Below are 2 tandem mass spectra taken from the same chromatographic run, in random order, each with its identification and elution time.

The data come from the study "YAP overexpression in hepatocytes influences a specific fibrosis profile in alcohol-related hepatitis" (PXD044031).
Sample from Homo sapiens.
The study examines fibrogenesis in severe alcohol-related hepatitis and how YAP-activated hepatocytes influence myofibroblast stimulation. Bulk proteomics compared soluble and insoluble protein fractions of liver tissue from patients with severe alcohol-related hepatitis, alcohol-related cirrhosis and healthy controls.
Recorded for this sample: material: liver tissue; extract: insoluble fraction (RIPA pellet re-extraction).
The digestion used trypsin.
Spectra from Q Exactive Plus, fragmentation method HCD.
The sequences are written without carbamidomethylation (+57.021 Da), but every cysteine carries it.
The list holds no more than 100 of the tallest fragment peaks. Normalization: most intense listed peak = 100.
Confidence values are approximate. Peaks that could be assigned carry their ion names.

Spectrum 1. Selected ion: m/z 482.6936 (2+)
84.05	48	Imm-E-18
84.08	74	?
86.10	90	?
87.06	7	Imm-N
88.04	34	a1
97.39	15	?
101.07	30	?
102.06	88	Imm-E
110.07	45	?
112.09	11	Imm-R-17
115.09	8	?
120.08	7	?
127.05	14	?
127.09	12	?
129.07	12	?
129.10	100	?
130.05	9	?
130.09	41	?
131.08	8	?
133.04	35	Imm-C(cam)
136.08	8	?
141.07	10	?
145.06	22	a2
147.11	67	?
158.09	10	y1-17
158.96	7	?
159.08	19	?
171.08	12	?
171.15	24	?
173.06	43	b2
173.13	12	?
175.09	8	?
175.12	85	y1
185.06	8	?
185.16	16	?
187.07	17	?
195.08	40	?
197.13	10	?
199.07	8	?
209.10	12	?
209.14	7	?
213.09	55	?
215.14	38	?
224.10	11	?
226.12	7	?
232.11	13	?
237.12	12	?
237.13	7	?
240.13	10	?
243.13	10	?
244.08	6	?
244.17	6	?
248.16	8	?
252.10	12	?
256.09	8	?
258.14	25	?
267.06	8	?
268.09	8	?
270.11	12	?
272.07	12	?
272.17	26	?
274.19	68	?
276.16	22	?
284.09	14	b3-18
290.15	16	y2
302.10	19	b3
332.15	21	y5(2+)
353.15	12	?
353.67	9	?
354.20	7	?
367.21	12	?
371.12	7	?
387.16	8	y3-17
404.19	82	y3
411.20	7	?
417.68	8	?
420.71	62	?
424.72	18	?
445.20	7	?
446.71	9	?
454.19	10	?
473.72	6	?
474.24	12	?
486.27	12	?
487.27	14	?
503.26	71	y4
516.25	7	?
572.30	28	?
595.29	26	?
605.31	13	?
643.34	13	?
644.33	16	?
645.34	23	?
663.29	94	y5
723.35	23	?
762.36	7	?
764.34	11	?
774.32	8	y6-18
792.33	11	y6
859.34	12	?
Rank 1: N[+0.9840]GECVNDR [very strong, 98%]
Eluted at 26.8 min

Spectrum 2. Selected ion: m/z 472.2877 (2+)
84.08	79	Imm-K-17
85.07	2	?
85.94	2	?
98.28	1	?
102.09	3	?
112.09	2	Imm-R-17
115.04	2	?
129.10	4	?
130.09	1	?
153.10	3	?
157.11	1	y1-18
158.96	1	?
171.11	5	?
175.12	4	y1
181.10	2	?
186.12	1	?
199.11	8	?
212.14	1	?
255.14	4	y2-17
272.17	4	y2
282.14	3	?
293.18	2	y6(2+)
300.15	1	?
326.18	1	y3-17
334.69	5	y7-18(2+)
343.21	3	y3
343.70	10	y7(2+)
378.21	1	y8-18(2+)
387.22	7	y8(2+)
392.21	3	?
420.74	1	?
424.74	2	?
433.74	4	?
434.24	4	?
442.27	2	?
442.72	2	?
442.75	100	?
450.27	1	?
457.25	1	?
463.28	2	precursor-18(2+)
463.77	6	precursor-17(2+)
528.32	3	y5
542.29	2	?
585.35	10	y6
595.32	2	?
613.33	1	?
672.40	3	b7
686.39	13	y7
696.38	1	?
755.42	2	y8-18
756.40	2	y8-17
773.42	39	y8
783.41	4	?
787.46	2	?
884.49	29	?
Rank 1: K[+42.0470]STGGKAPR [strong, 90%]
Eluted at 19.3 min